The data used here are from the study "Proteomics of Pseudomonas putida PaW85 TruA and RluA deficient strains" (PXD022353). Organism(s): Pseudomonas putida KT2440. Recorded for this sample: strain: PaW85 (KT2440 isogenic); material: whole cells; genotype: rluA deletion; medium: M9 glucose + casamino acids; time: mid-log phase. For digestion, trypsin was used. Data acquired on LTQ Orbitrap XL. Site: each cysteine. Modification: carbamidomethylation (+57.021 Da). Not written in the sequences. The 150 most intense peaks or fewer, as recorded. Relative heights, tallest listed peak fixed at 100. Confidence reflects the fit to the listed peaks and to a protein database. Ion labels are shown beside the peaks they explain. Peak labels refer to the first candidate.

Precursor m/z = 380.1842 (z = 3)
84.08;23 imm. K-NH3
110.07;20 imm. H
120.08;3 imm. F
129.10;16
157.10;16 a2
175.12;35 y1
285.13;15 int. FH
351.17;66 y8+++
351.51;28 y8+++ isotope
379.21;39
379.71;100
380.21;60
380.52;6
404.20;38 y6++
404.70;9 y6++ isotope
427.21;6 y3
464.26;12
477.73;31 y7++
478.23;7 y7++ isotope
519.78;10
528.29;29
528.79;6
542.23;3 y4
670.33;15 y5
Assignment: SPFHKDHDR [almost certain, 99%]
Calculated mass: 1137.5316 Da
Share of listed intensity explained: 53%
Bonds covered: 7 of 8
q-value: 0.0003
Protein match: Deoxyguanosinetriphosphate triphosphohydrolase-like protein (dgt, Q88L33)
Position in protein: 25-33
Observed mass: 1137.531 Da
Residues the ladder does not order: H7-D8